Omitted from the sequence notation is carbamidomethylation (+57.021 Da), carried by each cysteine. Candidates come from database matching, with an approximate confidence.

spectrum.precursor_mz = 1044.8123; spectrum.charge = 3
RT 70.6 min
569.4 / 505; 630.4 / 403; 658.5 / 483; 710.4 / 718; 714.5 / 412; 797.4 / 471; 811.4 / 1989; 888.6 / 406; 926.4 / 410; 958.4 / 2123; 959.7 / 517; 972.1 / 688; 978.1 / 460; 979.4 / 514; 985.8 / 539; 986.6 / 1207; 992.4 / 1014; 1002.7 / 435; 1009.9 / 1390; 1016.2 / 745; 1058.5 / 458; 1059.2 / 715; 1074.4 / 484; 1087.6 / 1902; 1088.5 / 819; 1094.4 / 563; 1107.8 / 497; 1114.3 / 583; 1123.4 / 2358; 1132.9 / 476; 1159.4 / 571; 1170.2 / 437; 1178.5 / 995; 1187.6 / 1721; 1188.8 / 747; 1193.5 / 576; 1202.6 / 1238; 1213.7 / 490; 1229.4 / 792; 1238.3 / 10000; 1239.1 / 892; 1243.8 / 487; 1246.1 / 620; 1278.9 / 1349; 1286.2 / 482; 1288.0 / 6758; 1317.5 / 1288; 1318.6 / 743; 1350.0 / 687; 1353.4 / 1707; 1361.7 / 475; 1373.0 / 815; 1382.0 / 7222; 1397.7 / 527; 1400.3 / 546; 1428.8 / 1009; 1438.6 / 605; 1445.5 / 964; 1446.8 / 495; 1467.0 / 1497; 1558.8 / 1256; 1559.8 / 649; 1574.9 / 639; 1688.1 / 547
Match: AEGLGMVTEEGSGEKVLQDDEFTCDLFR
Probability: 99%
Mods: only the fixed ones
Formula: C132H206N34O50S2
Explained intensity: 69%
Cleavages seen: 18 of 27
Precursor neutral mass: 3131.415 Da
Stretches of unproven order: A1-E2, G3-L4, G13-V16, C24-R28
Matched peaks: 658.5 b7, 710.4 y5, 811.4 y6, 958.4 y7, 986.6 y16^2, 1058.5 y18^2, 1074.4 b11, 1087.6 y8, 1088.5 y8 iso1, 1123.4 y19^2, 1178.5 y20-H2O^2, 1187.6 y20^2, 1202.6 y9, 1238.3 y21^2, 1278.9 y22-H2O^2 or y22-NH3^2, 1288.0 y22^2, 1317.5 y10, 1318.6 y10 iso1, 1353.4 y23^2, 1373.0 y24-H2O^2 or y24-NH3^2, 1382.0 y24^2, 1445.5 y11, 1467.0 y26^2, 1558.8 y12, 1559.8 y12 iso1, 1574.9 b16

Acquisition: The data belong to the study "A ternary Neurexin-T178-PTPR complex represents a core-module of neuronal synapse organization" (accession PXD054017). Species in the dataset: Mus musculus and Rattus norvegicus. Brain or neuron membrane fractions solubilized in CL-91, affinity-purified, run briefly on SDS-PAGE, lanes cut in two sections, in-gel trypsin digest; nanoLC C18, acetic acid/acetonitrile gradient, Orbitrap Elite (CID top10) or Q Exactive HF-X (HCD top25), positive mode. Digestion enzyme: trypsin. Fragments were measured at unit resolution, so match them within 0.5 m/z.